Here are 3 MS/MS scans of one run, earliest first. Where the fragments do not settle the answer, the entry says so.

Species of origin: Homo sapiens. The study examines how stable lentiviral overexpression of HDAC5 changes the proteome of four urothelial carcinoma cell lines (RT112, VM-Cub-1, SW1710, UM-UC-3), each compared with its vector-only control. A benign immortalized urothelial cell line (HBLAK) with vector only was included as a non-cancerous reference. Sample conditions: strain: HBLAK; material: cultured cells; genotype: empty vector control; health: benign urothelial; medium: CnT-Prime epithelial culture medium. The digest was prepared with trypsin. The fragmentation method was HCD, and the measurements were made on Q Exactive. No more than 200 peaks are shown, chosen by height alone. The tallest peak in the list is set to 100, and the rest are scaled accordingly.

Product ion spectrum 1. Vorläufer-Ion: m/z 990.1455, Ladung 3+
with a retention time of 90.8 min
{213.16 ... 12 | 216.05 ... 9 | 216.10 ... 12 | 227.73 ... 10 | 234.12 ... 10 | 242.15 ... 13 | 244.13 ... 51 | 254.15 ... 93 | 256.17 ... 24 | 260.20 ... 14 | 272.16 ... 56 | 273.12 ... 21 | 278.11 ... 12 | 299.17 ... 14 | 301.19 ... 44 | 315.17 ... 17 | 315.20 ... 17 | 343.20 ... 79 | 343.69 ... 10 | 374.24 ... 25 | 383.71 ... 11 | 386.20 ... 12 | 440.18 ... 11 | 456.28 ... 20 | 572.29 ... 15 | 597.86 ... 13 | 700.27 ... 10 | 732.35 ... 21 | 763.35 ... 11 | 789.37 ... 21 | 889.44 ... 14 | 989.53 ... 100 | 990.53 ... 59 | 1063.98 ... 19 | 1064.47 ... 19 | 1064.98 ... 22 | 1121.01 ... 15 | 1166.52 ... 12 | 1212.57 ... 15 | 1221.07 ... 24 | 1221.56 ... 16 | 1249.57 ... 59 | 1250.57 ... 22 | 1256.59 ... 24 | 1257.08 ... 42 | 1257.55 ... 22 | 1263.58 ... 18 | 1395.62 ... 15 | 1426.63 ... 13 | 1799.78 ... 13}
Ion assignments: 244.13 = internal TAA, 254.15 = b(3)-H2O, 256.17 = internal AAI, 260.20 = y(2), 272.16 = b(3), 273.12 = internal ASN, 315.17 = internal SNI, 315.20 = a(4), 343.20 = b(4), 374.24 = y(3), 386.20 = internal IASN, 456.28 = b(5), 732.35 = y(6), 1063.98 = y(18)++, 1064.47 = y(18)++ iso1, 1064.98 = y(18)++ iso2, 1212.57 = y(21)-NH3++, 1221.07 = y(21)++, 1221.56 = y(21)++ iso1, 1249.57 = y(11), 1250.57 = y(11) iso1, 1256.59 = y(22)++
Suggested sequence: VTAAIASNIWAAYDRN[Deamidated]GNQAFNEDNLK selected as M+1 (75%); else VTAAIASNIWAAYDRNGN[Deamidated]QAFNEDNLK selected as M+1 (10%)
Observed mass: 2967.415 Da (M+1 peak)

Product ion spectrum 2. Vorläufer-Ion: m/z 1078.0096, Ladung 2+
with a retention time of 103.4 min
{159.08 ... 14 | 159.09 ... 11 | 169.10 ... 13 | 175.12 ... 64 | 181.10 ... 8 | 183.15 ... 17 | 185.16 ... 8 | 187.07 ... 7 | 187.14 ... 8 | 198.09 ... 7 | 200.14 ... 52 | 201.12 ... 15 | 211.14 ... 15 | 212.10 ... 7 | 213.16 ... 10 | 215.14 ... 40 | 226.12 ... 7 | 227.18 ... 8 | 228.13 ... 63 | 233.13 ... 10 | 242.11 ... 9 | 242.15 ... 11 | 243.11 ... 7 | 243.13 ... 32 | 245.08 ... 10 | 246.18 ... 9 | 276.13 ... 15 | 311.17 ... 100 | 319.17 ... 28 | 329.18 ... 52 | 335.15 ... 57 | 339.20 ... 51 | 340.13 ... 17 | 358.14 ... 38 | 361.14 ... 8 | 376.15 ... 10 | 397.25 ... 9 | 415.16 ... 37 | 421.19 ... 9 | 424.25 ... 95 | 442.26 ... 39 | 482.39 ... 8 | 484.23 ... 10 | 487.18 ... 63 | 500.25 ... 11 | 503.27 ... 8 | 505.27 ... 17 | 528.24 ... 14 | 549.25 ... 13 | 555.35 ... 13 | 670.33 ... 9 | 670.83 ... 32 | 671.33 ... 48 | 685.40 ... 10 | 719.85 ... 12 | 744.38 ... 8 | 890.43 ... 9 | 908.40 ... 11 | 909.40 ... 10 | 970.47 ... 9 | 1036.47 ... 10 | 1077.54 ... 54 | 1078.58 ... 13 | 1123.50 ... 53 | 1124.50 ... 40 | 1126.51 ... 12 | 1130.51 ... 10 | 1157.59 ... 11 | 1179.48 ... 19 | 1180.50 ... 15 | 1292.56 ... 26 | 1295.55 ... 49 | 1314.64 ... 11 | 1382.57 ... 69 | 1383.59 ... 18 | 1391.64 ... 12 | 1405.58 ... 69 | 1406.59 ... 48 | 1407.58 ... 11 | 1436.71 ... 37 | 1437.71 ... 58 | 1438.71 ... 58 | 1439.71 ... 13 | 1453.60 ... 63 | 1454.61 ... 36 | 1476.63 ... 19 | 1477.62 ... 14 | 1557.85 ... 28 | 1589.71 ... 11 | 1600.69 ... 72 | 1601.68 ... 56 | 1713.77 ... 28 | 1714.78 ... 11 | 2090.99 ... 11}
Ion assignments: 159.08 = internal AS, 159.09 = imm W, 175.12 = y(1), 187.14 = internal LT-CO, 200.14 = a(2), 215.14 = internal LT, 227.18 = internal LL, 228.13 = b(2), 311.17 = b(3)-H2O, 319.17 = y(3), 329.18 = b(3), 424.25 = b(4)-H2O, 442.26 = b(4), 505.27 = y(5), 555.35 = b(5), 908.40 = y(8), 909.40 = y(8) iso1, 1036.47 = y(10), 1123.50 = y(11), 1124.50 = y(11) iso1, 1295.55 = y(13), 1382.57 = y(14), 1453.60 = y(15), 1454.61 = y(15) iso1, 1600.69 = y(16), 1601.68 = y(16) iso1, 1713.77 = y(17), 1714.78 = y(17) iso1
Suggested sequence: [Carbamidomethyl]-GLTLLFASGDSGAGC[Carbamidomethyl]WSVSGR (70%)
Observed mass: 2154.005 Da

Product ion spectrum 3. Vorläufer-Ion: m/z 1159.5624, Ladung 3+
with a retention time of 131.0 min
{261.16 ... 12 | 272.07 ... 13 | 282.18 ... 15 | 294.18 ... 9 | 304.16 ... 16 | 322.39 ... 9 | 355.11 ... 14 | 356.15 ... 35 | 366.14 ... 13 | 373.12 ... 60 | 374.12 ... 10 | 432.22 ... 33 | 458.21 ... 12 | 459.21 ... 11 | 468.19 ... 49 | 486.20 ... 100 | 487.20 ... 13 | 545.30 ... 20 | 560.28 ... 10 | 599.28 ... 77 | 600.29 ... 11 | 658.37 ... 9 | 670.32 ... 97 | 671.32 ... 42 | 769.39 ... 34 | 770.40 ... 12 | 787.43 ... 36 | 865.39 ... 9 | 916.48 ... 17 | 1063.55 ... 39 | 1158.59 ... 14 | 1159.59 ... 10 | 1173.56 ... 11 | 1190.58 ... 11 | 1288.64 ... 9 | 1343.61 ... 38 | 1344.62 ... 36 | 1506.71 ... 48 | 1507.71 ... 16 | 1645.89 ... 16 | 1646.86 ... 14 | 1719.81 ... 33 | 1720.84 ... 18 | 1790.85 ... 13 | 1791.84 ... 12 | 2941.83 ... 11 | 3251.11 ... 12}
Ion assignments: 272.07 = b(2), 304.16 = y(2), 355.11 = b(3)-H2O, 373.12 = b(3), 374.12 = b(3) iso1, 432.22 = y(3), 458.21 = a(4), 468.19 = b(4)-H2O, 486.20 = b(4), 545.30 = y(4), 599.28 = b(5), 600.29 = b(5) iso1, 658.37 = y(5), 670.32 = b(6), 671.32 = b(6) iso1, 769.39 = b(7), 770.40 = b(7) iso1, 787.43 = y(6), 916.48 = y(7), 1063.55 = y(8), 1506.71 = y(12), 1507.71 = y(12) iso1, 1719.81 = y(15), 1790.85 = y(16)
Suggested sequence: C[Carbamidomethyl]Q[Ammonia-loss]TLLAVLQTSSTGNEAGGVNSNQFEELLQER (40%)
Observed mass: 3475.665 Da